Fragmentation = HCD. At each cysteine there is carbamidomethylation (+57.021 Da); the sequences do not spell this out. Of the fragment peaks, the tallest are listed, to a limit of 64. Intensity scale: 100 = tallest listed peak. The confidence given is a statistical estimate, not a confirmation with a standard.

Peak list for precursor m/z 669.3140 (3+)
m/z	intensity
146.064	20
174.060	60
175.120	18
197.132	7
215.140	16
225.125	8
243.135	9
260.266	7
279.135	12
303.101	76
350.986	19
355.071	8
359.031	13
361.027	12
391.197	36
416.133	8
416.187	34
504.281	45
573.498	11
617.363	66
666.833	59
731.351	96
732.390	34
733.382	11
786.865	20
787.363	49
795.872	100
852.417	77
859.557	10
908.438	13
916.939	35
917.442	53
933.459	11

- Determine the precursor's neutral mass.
  The neutral mass is 2004.920 Da, from (m/z − 1.00728) × 3.

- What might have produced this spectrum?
  (ac)-MELEEERNNSDLLSER
Estimated probability: 99%

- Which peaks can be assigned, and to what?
  175.120 y1, 391.197 y3, 504.281 y4, 617.363 y5, 732.390 y6, 933.459 y8, 666.833 y11^2+, 731.351 y12^2+, 795.872 y13^2+, 852.417 y14^2+, 916.939 y15^2+, 174.060 b1, 303.101 b2, 416.187 b3, 786.865 y13-H2O^2+, 787.363 y13-NH3^2+, 908.438 y15-NH3^2+, 146.064 a1, 215.140 internal-EL-CO, 225.125 internal-EL-H2O, 243.135 internal-EL, 917.442 y15^2+ M+1

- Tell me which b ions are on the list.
  b1, b2 and b3.

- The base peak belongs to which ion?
  The annotation at m/z 795.872 is y13^2+, which stands for the last 13 residues (EEERNNSDLLSER), charge 2+.

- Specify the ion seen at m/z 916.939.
  Ion: y15^2+. m/z: 916.939. Corresponds to the last 15 residues (ELEEERNNSDLLSER), charge 2+.

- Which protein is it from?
  Cingulin-like protein 1 (CGNL1, Q0VF96), residues 1075 to 1090.